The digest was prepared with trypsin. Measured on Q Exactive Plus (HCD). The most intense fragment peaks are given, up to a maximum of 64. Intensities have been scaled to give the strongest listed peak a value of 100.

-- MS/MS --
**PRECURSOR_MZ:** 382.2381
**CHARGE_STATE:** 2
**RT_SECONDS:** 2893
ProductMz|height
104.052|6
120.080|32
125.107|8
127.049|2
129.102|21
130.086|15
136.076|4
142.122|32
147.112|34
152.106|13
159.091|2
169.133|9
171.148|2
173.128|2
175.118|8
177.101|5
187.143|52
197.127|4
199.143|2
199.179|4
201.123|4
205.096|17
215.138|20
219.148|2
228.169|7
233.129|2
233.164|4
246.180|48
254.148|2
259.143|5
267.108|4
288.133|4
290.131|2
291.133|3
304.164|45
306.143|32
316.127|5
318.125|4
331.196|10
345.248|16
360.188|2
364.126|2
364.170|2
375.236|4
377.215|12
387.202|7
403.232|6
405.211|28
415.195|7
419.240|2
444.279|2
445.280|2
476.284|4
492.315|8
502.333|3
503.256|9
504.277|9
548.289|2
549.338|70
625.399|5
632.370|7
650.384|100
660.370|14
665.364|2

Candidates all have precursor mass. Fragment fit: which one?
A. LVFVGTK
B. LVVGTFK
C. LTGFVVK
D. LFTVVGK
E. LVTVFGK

Best fit: C

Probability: 0.99
Fragment annotation: {"120.080": "imm(F)", "129.102": "y1-H2O", "130.086": "y1-NH3", "147.112": "y1", "171.148": "VV-CO internal", "177.101": "GF-CO internal", "187.143": "a2", "197.127": "b2-H2O", "199.143": "VV internal", "205.096": "GF internal", "215.138": "b2", "228.169": "y2-H2O", "246.180": "y2", "254.148": "b3-H2O", "288.133": "TGF-H2O internal", "304.164": "GFV internal", "306.143": "TGF internal", "345.248": "y3", "403.232": "GFVV internal", "405.211": "TGFV internal", "492.315": "y4", "549.338": "y5", "632.370": "y6-H2O", "650.384": "y6"}